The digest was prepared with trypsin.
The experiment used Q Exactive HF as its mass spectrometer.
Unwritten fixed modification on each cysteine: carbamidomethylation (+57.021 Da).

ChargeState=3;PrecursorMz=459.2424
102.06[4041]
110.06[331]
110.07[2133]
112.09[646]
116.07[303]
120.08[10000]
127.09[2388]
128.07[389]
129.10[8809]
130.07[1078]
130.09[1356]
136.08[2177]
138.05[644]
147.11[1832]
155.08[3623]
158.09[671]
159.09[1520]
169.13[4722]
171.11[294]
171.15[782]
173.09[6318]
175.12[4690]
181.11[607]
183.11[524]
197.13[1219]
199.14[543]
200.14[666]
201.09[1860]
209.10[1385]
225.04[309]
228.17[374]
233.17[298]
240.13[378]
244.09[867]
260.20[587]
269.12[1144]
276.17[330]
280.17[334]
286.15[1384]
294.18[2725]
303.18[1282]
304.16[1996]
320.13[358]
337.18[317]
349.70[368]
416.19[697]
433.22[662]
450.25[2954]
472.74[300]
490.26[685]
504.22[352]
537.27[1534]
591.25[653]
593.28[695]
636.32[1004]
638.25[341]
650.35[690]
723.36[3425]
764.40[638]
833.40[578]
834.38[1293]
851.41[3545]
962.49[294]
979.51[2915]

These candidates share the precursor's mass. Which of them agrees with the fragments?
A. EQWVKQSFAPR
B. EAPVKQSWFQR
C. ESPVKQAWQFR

B fits best. Ion matches (b and y): 1 for A, 10 for B and 3 for C.

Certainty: 99%
Peak labels:
a1 102.06
R-NH3 immonium 112.09
F immonium 120.08
y1-NH3 158.09
W immonium 159.09
internal-PV-CO 169.13
a2 173.09
y1 175.12
internal-PV 197.13
b2 201.09
internal-VK 228.17
y2-NH3 286.15
y2 303.18
y3-NH3 433.22
y3 450.25
y7++ 490.26
b9++ 537.27
y4 636.32
y5 723.36
y6-H2O 833.40
y6-NH3 834.38
y6 851.41
y7-NH3 962.49
y7 979.51